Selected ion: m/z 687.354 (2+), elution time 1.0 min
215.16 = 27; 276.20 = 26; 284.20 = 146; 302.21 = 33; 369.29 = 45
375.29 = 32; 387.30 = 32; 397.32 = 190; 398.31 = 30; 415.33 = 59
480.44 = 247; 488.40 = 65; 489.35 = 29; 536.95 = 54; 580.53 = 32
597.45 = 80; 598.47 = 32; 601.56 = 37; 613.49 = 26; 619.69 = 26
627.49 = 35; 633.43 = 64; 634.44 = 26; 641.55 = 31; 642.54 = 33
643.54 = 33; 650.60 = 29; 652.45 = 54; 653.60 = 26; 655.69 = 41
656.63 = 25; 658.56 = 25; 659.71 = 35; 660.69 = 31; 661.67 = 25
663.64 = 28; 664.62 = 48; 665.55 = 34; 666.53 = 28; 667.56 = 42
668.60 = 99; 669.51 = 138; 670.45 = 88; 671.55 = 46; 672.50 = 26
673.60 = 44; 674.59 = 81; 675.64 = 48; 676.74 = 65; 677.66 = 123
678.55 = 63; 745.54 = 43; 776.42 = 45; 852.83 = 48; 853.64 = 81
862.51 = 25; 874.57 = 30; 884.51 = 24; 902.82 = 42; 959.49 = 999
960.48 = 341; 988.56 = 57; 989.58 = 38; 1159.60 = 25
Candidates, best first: {"TLSIPGGDPLM[+15.9949]TR": "confident"}
Molecular formula: C58H100N16O20S; Calculated mass: 1372.7021 Da; Intensity explained: 50%; Cleavages seen: 6 of 12; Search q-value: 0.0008; Measured neutral mass: 1372.693 Da
Ion assignments: 215.16 b2; 276.20 y2; 284.20 b3-H2O; 302.21 b3; 387.30 a4; 397.32 b4-H2O; 398.31 b4-H2O iso1; 415.33 b4; 480.44 y9(2+); 633.43 y5; 634.44 y5 iso1; 862.51 y8; 959.49 y9; 960.48 y9 iso1; 1159.60 y11

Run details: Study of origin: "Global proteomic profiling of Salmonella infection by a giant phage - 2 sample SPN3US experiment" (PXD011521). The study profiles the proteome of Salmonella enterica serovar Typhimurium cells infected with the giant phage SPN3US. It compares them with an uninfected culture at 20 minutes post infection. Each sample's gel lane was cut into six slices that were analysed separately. The digesting enzyme was trypsin. Which instrument? LTQ Orbitrap Velos. Fragment masses are of low resolution, good to about 0.5 m/z.